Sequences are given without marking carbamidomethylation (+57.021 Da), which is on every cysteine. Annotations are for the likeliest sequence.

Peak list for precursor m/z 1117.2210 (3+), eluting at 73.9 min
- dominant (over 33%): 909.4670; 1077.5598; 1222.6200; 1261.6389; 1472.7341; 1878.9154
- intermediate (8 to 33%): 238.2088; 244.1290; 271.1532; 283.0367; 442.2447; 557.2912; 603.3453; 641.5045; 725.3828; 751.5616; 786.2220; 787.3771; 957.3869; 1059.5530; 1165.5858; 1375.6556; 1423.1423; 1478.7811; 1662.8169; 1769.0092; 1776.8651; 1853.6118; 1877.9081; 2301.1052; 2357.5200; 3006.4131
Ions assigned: 557.29 y5, 725.38 y7 +PA, 909.47 y9 +PS, 1077.56 y11 +PA, 1261.64 y13 +PS, 1472.73 y15 +PN, 244.13 b3 +VGS, 603.35 b6 +VIF, 1059.55 b10, 1222.62 b11 +Y, 1662.82 b16, 1776.87 b17 +N, 1877.91 b18 +T, 271.15 NR internal, 1878.92 b18 iso1
Match: VGSVIFGNREYPNSAANTPNPSPAPSPAPSPEK, fairly high
Formula: C147H225N41O49
Calculated mass: 3348.6375 Da
Error: +1.1 ppm
Intensity explained: 67%
Measured neutral mass: 3348.641 Da
Order not shown by the fragments: V1-S3, V4-F6, G7-E10, P12-A16, P19-N20, P21-S22, P23-A24, P25-S26, P27-A28, P29-K33

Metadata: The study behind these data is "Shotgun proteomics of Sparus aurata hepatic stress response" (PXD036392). Sample organism: Sparus aurata. Protein cleavage by trypsin. Instrument | Q Exactive.